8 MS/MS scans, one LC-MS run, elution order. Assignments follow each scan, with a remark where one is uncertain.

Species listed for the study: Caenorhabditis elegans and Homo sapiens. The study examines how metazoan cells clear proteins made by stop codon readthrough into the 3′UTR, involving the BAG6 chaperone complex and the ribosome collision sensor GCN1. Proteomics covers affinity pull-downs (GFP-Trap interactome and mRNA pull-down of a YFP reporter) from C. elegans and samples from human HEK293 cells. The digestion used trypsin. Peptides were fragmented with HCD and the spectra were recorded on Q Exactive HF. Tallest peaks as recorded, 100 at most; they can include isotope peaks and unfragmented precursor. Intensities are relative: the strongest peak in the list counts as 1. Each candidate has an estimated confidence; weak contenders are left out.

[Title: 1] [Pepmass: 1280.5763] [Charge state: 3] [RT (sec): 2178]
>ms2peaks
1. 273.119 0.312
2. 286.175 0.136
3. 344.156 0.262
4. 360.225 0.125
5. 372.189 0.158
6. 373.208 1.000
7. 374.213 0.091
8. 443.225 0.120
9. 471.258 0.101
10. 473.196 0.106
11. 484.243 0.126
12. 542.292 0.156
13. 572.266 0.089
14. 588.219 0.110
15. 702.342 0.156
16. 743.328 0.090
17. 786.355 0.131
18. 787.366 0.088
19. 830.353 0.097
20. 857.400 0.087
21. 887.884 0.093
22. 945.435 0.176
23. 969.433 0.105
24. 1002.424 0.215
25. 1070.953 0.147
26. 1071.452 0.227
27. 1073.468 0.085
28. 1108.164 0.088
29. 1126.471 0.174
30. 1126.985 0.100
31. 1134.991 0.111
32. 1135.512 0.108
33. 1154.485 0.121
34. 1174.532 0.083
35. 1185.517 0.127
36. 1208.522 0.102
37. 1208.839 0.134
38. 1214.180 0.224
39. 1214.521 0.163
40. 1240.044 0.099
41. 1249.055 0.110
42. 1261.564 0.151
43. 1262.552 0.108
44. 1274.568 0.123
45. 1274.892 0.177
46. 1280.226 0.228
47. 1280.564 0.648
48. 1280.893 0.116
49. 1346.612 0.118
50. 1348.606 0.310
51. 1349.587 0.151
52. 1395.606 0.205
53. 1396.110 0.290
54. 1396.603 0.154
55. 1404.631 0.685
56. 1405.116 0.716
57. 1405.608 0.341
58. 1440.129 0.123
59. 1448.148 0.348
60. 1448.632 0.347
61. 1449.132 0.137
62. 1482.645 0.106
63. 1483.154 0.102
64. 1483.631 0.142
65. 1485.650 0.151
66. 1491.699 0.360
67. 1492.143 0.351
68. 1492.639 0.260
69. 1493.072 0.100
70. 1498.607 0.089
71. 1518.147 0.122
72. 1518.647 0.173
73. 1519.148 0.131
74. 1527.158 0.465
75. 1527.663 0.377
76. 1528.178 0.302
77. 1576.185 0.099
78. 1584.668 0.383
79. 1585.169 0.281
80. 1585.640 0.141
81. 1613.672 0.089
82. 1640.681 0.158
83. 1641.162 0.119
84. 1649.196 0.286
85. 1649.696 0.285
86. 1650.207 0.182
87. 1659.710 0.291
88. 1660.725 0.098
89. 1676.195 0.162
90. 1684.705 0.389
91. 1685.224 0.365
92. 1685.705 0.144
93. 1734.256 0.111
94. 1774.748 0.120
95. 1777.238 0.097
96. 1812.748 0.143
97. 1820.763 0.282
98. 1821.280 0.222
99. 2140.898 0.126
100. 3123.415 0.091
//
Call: VVSGQAEDASSPSQQVQHTQDSSHSSTQNENSQPEK picked at isotope +1
Probability correct: 99%
Also possible: nothing close
Residues whose order the peaks leave open: G4-Q5, P12-V16, T19-Q20, N29-E30, N31-Q33, P34-K36
Interpreted peaks: 373.208 [y3], 1404.631 [y25 2+], 1280.564 [precursor 3+ M+1], 1527.158 [y28 2+], 1684.705 [y31 2+], 1584.668 [y29 2+], 1527.663 [y28 2+ M+1], 1448.148 [y26 2+], 273.119 [int SGQ], 1348.606 [y12], 1528.178 [y28 2+ M+2], 1659.710 [y15], 1396.110 [y25-H2O 2+ M+1], 1649.196 [y30 2+], 1649.696 [y30 2+ M+1], 1820.763 [y34 2+], 1585.169 [y29 2+ M+1], 344.156 [int SQQ], 1280.226 [precursor 3+], 1071.452 [y19 2+ M+1], 1214.180 [y34 3+], 1821.280 [y34 2+ M+1], 1002.424 [y18 2+], 1395.606 [y25-H2O 2+], 1650.207 [y30 2+ M+2], 1274.892 [precursor-NH3 3+ M+1], 945.435 [y8], 1126.471 [y20-NH3 2+], 1518.647 [y28-H2O 2+ M+1], 1214.521 [y34 3+ M+1], 1676.195 [y31-NH3 2+], 1640.681 [y30-NH3 2+], 372.189 [int VSGQ], 702.342 [y6], 542.292 [b6], 1396.603 [y25-H2O 2+ M+2], 1485.650 [y13], 1261.564 [y11], 1070.953 [y19 2+], 286.175 [b3], 786.355 [b8], 1519.148 [y28-H2O 2+ M+2], 2140.898 [y19], 484.243 [y4-NH3], 1274.568 [precursor-NH3 3+], 1518.147 [y28-H2O 2+], 443.225 [int SQQV], 1774.748 [y16], 1280.893 [precursor 3+ M+2], 1134.991 [y20 2+], 1482.645 [y27-H2O 2+], 473.196 [int TQNE], 1483.154 [y27-H2O 2+ M+1], 471.258 [b5], 1240.044 [y22-NH3 2+], 1576.185 [y29-NH3 2+], 1660.725 [y15 M+1], 830.353 [y15 2+], 1777.238 [y33 2+], 887.884 [y16 2+], 374.213 [y3 M+1], 743.328 [y13 2+], 787.366 [b8 M+1], 857.400 [b9], 1073.468 [y9], 1174.532 [y10]

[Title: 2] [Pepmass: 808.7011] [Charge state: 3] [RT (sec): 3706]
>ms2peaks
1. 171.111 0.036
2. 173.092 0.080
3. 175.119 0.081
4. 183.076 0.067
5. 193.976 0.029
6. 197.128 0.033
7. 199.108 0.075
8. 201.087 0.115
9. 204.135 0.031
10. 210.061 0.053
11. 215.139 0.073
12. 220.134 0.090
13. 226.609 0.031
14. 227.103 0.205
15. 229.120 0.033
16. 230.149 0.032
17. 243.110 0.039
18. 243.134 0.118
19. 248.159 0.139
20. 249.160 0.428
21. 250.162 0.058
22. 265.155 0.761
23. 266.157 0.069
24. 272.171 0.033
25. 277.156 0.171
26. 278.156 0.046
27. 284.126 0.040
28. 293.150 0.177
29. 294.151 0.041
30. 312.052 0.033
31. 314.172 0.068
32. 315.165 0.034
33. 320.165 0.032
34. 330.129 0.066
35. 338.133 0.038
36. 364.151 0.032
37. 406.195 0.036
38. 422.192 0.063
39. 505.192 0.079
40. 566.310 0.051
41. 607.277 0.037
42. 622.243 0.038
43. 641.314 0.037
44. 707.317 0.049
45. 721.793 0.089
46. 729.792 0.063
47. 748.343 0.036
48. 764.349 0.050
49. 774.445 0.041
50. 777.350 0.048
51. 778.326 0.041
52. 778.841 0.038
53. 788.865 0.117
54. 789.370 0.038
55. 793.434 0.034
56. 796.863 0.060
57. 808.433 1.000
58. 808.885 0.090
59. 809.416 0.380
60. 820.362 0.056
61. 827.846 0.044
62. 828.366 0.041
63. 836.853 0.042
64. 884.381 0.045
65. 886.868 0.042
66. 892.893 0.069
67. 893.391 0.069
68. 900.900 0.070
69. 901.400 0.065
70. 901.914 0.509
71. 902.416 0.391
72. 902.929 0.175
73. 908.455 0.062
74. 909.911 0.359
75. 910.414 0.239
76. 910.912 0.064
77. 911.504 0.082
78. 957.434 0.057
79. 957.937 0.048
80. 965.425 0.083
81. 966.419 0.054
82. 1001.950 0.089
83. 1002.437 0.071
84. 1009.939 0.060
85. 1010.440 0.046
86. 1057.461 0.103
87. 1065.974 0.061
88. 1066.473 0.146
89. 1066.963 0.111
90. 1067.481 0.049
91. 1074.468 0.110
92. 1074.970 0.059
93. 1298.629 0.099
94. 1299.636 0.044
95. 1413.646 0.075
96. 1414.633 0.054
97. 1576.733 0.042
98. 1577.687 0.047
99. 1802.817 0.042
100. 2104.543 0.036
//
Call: YLEAEP(ox)EYDEEEHREQITK
Probability correct: 25%
Also possible: nothing close
Interpreted peaks: 249.160 [a2], 909.911 [y14 2+], 910.414 [y14 2+ M+1], 277.156 [b2], 248.159 [y2], 788.865 [y12 2+], 1074.468 [y17 2+], 1298.629 [y10], 965.425 [y15-H2O 2+], 911.504 [y7], 1413.646 [y11], 900.900 [y14-H2O 2+], 314.172 [int LEA], 330.129 [int EAE], 901.400 [y14-H2O 2+ M+1], 910.912 [y14 2+ M+2], 1009.939 [y16 2+], 1074.970 [y17 2+ M+1], 250.162 [a2 M+1], 1010.440 [y16 2+ M+1], 1299.636 [y10 M+1], 1576.733 [y12], 774.445 [y6], 789.370 [y12 2+ M+1], 641.314 [y10-NH3 2+], 406.195 [b3], 230.149 [y2-H2O]

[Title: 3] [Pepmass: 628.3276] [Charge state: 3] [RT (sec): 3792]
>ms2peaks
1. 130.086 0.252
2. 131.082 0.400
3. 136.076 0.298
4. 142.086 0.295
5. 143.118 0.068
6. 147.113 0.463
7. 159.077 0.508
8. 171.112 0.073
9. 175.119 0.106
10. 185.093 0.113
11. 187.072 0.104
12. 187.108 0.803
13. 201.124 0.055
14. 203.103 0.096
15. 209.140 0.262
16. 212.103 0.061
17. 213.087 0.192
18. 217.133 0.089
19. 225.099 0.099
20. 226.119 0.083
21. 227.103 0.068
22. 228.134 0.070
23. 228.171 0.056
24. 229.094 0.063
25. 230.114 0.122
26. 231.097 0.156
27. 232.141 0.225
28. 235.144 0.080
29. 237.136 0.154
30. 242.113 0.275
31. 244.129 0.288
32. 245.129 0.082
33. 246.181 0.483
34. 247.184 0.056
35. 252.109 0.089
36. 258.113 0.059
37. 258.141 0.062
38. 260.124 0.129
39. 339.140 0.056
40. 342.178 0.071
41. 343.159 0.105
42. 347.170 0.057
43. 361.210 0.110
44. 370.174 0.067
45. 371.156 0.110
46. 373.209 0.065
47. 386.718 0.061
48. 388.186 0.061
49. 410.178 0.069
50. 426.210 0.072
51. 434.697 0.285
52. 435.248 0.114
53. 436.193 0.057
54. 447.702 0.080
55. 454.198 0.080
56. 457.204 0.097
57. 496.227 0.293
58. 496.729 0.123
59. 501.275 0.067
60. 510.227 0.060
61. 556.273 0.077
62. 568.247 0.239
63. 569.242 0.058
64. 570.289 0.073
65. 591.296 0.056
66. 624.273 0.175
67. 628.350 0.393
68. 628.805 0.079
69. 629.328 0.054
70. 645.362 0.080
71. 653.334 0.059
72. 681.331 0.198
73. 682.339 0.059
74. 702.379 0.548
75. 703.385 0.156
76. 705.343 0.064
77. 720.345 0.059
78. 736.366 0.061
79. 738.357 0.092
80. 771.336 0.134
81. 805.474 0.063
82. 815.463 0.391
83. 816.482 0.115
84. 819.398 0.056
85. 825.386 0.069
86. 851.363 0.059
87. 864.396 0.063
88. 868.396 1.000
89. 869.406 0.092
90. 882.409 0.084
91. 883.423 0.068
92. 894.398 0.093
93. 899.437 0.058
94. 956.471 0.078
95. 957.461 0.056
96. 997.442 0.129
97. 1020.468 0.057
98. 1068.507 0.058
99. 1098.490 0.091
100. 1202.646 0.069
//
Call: SAASHNIGSGK(cm)LGGNLDVK
Probability correct: 75%
Also possible: nothing close
Interpreted peaks: 702.379 [y7], 159.077 [b2], 246.181 [y2], 147.113 [y1], 131.082 [a2], 815.463 [y8], 130.086 [y1-NH3], 568.247 [b6], 681.331 [b7], 703.385 [y7 M+1], 230.114 [b3], 361.210 [y3], 343.159 [int NLD], 738.357 [b8], 882.409 [b10], 645.362 [y6], 342.178 [int LGGN], 228.134 [int LGG], 410.178 [int ASHN], 825.386 [b9], 1202.646 [y12], 705.343 [b15 2+], 229.094 [int GGN], 864.396 [b10-H2O], 212.103 [b3-H2O], 388.186 [int GSGK(cm)], 653.334 [a7], 682.339 [b7 M+1], 720.345 [b8-H2O], 1068.507 [b11], 436.193 [b5-H2O], 591.296 [b12 2+], 247.184 [y2 M+1], 339.140 [int SHN], 819.398 [b17 2+], 228.171 [y2-H2O]

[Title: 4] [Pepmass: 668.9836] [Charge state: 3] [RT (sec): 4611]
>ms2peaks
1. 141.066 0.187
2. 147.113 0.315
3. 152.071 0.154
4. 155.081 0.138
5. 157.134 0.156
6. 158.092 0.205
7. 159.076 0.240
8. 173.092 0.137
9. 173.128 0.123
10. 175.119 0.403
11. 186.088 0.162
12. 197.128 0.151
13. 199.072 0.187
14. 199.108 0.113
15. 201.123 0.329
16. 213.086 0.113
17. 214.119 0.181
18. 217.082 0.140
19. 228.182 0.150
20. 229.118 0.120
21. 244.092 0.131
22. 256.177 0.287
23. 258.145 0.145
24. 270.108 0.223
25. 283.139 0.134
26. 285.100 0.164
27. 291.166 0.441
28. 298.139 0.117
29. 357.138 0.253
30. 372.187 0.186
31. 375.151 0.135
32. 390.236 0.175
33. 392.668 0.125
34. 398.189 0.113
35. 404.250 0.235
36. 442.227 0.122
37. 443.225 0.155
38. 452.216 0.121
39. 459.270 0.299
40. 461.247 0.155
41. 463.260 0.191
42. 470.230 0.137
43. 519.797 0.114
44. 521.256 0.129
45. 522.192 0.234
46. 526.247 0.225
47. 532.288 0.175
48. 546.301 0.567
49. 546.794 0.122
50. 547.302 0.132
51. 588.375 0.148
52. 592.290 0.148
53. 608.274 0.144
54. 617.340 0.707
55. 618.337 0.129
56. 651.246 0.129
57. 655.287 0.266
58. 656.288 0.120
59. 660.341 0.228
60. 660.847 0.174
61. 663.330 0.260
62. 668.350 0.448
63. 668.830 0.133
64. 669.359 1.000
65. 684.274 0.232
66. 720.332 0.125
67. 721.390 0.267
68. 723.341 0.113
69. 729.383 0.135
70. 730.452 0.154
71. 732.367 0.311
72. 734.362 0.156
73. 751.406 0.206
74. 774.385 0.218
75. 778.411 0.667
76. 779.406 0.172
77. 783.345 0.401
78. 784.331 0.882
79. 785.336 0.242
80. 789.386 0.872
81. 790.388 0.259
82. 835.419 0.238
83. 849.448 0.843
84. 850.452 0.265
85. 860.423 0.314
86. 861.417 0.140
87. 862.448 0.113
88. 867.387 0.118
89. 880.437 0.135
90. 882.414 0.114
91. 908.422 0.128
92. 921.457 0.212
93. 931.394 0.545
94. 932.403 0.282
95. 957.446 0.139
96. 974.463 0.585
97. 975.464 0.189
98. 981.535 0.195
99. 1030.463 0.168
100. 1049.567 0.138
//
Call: HM(ox)LQEEFVNAGDASGAGVR picked at isotope +1
Probability correct: 95%
Also possible: H(ox)MLQEEFVNAGDASGAGVR picked at isotope +1, probability 5%
Same sequence; the site is what is uncertain.
Residues whose order the peaks leave open: H1-M2, G15-V18
Interpreted peaks under the best match: 784.331 [b6], 789.386 [y9], 617.340 [y7], 974.463 [y11], 546.301 [y6], 931.394 [b7], 175.119 [y1], 860.423 [y10], 732.367 [y8], 459.270 [y5], 256.177 [y2-H2O], 932.403 [b7 M+1], 655.287 [b5], 790.388 [y9 M+1], 785.336 [b6 M+1], 526.247 [b4], 158.092 [y1-NH3], 975.464 [y11 M+1], 1030.463 [b8], 285.100 [b2], 186.088 [int GAG], 608.274 [b10 2+], 957.446 [y11-NH3], 547.302 [y6 M+1], 244.092 [int AGD], 392.668 [b6 2+], 720.332 [b6-CH4SO], 656.288 [b5 M+1], 398.189 [b3]

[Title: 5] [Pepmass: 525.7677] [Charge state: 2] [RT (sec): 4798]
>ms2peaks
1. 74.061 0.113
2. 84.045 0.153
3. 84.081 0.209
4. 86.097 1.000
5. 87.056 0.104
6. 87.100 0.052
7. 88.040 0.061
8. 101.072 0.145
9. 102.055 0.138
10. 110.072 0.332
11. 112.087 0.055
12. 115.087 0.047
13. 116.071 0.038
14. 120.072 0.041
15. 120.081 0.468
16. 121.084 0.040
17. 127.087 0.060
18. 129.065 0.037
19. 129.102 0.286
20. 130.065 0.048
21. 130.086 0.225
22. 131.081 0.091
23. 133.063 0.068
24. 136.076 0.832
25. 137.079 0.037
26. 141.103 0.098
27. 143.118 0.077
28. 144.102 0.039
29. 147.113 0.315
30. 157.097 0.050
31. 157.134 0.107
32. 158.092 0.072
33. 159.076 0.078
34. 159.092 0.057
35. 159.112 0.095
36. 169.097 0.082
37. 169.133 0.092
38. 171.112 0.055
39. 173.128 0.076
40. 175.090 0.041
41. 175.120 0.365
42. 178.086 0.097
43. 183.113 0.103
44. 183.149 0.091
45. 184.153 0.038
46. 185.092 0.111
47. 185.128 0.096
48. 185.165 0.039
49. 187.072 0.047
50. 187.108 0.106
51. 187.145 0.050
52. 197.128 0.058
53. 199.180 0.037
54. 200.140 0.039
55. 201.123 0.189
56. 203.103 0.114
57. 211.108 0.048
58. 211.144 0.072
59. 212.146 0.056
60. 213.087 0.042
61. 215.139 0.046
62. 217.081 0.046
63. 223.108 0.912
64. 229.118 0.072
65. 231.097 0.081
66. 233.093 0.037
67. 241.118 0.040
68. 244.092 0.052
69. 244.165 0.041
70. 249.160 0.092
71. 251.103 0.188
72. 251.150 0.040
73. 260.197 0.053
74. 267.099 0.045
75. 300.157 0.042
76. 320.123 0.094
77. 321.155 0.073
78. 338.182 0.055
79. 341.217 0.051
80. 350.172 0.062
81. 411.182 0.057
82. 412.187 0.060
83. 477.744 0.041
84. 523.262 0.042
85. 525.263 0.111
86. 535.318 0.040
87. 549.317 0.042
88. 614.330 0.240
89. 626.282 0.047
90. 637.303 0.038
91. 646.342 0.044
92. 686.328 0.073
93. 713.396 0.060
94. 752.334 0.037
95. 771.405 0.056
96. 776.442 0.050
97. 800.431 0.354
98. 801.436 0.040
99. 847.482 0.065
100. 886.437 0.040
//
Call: SYSVYIYR
Probability correct: 98%
Also possible: nothing close
Residues whose order the peaks leave open: S1-Y2, Y5-I6
Interpreted peaks: 86.097 [Imm-L/I], 223.108 [a2], 136.076 [Imm-Y], 175.120 [y1], 800.431 [y6], 614.330 [y4], 251.103 [b2], 320.123 [b3-H2O], 321.155 [y2-NH3], 158.092 [y1-NH3], 350.172 [int YSV], 713.396 [y5], 338.182 [y2], 112.087 [Imm-R-NH3], 87.100 [Imm-L/I M+1], 801.436 [y6 M+1], 137.079 [Imm-Y M+1], 233.093 [b2-H2O]

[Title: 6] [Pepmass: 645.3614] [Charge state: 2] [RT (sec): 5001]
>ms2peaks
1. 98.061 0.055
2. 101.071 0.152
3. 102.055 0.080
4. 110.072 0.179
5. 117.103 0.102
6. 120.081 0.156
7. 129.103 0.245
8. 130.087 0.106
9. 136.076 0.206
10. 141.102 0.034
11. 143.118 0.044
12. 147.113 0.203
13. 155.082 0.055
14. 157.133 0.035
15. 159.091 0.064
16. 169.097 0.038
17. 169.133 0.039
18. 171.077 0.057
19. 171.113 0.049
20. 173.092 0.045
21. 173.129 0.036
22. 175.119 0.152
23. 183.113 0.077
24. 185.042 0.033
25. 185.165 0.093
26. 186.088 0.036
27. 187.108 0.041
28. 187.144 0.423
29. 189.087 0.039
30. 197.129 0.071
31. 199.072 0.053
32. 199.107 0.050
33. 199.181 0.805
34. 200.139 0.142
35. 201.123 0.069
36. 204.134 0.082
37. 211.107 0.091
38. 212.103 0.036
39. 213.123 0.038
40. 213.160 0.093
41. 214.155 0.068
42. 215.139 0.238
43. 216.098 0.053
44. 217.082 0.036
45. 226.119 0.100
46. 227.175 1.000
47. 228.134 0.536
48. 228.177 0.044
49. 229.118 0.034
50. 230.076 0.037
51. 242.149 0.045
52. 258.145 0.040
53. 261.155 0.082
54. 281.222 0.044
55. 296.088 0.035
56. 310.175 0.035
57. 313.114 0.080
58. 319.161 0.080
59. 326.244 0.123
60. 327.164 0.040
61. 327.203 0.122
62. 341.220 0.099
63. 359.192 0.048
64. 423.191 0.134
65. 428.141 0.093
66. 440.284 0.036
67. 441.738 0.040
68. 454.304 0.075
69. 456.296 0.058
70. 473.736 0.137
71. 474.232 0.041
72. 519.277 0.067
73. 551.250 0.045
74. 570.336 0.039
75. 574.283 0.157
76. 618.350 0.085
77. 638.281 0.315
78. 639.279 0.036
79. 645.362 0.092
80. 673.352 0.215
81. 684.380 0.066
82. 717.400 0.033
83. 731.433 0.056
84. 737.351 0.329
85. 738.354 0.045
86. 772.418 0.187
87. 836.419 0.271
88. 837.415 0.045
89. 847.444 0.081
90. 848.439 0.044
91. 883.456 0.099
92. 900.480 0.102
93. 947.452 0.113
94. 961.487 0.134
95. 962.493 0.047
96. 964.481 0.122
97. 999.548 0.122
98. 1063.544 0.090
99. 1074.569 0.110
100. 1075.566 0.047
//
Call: LLVQVVSQM(ox)EK
Probability correct: 99%
Also possible: nothing close
Residues whose order the peaks leave open: M9-E10
Interpreted peaks: 227.175 [b2], 199.181 [a2], 737.351 [y6], 638.281 [y5], 836.419 [y7], 129.103 [y1-H2O], 673.352 [y6-CH4SO], 147.113 [y1], 772.418 [y7-CH4SO], 574.283 [y5-CH4SO], 101.071 [Imm-Q], 473.736 [y8-H2O 2+], 423.191 [y3], 326.244 [b3], 327.203 [int VQV], 964.481 [y8], 999.548 [y9-CH4SO], 947.452 [y8-NH3], 130.087 [y1-NH3], 900.480 [y8-CH4SO], 341.220 [int LVQ], 645.362 [precursor 2+], 1063.544 [y9], 102.055 [Imm-E], 454.304 [b4], 359.192 [y3-CH4SO], 738.354 [y6 M+1], 837.415 [y7 M+1], 551.250 [y4], 228.177 [b2 M+1], 258.145 [y2-H2O], 440.284 [int LVQV], 639.279 [y5 M+1]

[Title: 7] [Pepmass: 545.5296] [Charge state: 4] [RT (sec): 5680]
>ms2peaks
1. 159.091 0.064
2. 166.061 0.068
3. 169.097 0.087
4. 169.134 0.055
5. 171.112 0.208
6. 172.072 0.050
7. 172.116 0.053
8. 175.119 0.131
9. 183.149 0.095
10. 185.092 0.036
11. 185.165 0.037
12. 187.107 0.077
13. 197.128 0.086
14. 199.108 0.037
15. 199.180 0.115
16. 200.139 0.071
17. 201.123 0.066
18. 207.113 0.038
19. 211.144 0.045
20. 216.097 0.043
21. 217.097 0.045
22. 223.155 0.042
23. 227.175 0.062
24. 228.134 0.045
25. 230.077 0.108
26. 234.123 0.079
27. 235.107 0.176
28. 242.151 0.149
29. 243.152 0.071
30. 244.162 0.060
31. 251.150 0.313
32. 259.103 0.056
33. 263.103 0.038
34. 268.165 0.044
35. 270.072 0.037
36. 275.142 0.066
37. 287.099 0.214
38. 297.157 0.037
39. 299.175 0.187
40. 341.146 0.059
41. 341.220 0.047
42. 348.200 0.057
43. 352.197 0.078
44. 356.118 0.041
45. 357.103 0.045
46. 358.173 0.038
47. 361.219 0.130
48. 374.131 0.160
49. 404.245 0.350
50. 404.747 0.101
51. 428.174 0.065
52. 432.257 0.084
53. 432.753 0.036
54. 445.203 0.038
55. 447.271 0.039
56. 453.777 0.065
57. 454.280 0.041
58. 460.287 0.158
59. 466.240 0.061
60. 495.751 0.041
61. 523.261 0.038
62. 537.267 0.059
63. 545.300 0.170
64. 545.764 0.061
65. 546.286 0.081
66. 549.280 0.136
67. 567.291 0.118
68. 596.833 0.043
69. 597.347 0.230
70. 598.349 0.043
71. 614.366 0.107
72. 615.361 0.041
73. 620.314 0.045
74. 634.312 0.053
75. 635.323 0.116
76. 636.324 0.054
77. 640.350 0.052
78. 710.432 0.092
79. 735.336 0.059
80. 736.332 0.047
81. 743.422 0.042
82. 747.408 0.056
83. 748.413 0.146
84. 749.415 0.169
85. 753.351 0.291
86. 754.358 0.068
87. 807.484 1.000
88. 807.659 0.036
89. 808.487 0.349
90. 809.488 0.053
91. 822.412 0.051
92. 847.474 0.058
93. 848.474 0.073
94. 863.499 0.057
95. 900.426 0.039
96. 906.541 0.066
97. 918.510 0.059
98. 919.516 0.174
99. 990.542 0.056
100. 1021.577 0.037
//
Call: LHTNTADFSGNDVPLHVSVR
Probability correct: 99%
Also possible: nothing close
Residues whose order the peaks leave open: L1-H2, A6-D7, S9-N11, S18-V19
Interpreted peaks: 807.484 [y7], 404.245 [y7 2+], 808.487 [y7 M+1], 251.150 [b2], 753.351 [b7], 597.347 [y5], 287.099 [int GND], 299.175 [y5 2+], 235.107 [int FS], 374.131 [int SGND], 460.287 [y4], 549.280 [b5-H2O], 175.119 [y1], 361.219 [y3], 567.291 [b5], 230.077 [int ND], 404.747 [y7 2+ M+1], 183.149 [int PL-CO], 710.432 [y6], 169.097 [int VS-H2O], 197.128 [int VP], 352.197 [b3], 187.107 [int VS], 754.358 [b7 M+1], 275.142 [b5-H2O 2+], 453.777 [y8 2+], 466.240 [b4], 735.336 [b14 2+], 348.200 [int PLH], 259.103 [int SGN], 169.134 [int VP-CO], 809.488 [y7 M+2], 172.072 [int GN], 620.314 [b6-H2O], 211.144 [int PL], 217.097 [int FS-H2O], 598.349 [y5 M+1], 216.097 [int TN], 223.155 [a2], 454.280 [y8 2+ M+1], 900.426 [b8], 447.271 [int VPLH], 207.113 [int FS-CO], 263.103 [int DF], 1021.577 [y9]

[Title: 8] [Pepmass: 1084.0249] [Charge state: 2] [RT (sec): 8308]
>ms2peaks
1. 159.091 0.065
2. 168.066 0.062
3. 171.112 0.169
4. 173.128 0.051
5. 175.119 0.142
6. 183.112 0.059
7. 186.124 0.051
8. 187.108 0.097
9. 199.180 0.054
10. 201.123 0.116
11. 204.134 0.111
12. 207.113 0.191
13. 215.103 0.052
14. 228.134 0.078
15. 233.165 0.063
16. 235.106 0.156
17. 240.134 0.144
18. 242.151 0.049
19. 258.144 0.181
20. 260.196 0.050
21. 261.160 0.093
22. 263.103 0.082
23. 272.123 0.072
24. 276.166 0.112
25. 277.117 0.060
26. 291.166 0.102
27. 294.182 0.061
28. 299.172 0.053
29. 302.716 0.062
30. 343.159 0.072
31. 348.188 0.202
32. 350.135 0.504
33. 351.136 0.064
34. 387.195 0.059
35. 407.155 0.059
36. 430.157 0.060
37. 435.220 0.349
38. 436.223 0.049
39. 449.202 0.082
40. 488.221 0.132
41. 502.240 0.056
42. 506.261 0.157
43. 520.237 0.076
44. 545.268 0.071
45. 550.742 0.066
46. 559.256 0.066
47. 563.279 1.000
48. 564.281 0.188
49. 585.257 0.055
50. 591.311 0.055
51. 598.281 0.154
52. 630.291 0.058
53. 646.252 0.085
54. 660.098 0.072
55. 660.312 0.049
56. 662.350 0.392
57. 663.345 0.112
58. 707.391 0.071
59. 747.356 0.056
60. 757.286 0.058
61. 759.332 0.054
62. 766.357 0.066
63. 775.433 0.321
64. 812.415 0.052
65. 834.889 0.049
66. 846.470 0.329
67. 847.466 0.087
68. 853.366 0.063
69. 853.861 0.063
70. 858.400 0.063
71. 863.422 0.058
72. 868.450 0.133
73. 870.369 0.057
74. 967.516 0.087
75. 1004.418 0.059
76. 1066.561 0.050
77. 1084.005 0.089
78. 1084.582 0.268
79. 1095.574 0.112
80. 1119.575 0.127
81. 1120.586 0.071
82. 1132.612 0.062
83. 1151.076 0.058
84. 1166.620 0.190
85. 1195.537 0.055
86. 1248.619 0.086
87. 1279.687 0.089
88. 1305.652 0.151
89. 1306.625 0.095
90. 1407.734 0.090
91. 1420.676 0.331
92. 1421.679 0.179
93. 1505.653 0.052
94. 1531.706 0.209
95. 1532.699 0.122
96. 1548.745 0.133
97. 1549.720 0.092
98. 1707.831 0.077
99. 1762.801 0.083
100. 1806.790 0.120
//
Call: GISFDVQN(deam)GEC(cam)IALVGASGSGK
Probability correct: 90%
Also possible: nothing close
Residues whose order the peaks leave open: G1-I2, C11-I12, G21-K22
Interpreted peaks: 563.279 [y7], 350.135 [int SFD], 662.350 [y8], 435.220 [y5], 1420.676 [y15], 846.470 [y10], 775.433 [y9], 1531.706 [y16-NH3], 348.188 [y4], 207.113 [int SF-CO], 564.281 [y7 M+1], 258.144 [b3], 1421.679 [y15 M+1], 171.112 [b2], 506.261 [y6], 235.106 [int SF], 1305.652 [y14], 240.134 [b3-H2O], 1548.745 [y16], 1119.575 [y12], 1532.699 [y16-NH3 M+1], 201.123 [int IS], 204.134 [y2], 291.166 [y3], 187.108 [y2-NH3], 847.466 [y10 M+1], 1248.619 [y13], 1762.801 [y18], 263.103 [int FD], 449.202 [int SFDV], 228.134 [int VQ], 520.237 [b5], 343.159 [int DVQ], 545.268 [y7-H2O], 1120.586 [y12 M+1], 766.357 [y16-NH3 2+], 351.136 [int SFD M+1], 430.157 [int QN(deam)GE], 387.195 [b4-H2O], 183.112 [int IS-H2O], 747.356 [b7], 502.240 [b5-H2O], 215.103 [int DV], 173.128 [int IS-CO], 186.124 [y2-H2O], 436.223 [y5 M+1]